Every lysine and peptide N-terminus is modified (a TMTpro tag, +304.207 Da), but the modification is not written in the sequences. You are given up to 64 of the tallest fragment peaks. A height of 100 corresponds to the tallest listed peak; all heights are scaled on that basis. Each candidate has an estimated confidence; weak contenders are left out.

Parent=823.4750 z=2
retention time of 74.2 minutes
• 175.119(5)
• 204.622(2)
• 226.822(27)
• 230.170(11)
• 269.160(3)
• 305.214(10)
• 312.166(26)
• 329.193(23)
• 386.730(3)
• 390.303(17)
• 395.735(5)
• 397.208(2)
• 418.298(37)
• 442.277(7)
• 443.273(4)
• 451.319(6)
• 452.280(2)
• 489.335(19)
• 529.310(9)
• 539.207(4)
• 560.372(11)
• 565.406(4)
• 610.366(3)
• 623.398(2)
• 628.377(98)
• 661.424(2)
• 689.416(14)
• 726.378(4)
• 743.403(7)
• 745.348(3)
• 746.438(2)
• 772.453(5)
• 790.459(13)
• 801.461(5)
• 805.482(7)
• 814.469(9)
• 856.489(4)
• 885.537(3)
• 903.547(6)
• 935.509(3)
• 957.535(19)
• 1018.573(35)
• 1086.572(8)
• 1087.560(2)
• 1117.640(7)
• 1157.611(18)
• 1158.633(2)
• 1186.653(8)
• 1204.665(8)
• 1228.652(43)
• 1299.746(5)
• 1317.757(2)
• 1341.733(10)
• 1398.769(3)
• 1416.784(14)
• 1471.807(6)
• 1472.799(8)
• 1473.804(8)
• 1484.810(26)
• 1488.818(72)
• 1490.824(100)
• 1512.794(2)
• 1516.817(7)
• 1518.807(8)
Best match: LAAETIDVSLPGR, probability 0.99
PTMs: only the fixed ones
Theoretical neutral mass: 1644.9371 Da
Intensity explained: 57%
Measured neutral mass: 1644.935 Da
Peaks accounted for:
175.119  y1
305.214  cleaved tag
312.166  y3-NH3
329.193  y3
390.303  a1
418.298  b1
442.277  y4
489.335  b2
529.310  y5
560.372  b3
610.366  y6-H2O
628.377  y6
661.424  a4
689.416  b4
726.378  y7-NH3
743.403  y7
772.453  b5-H2O
790.459  b5
814.469  p-H2O++
856.489  y8
885.537  b6-H2O
903.547  b6
957.535  y9
1018.573  b7
1086.572  y10
1117.640  b8
1157.611  y11
1186.653  b9-H2O
1204.665  b9
1228.652  y12
1299.746  b10-H2O
1317.757  b10

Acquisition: The protein sample was treated with trypsin for digestion. Run on Orbitrap Fusion Lumos.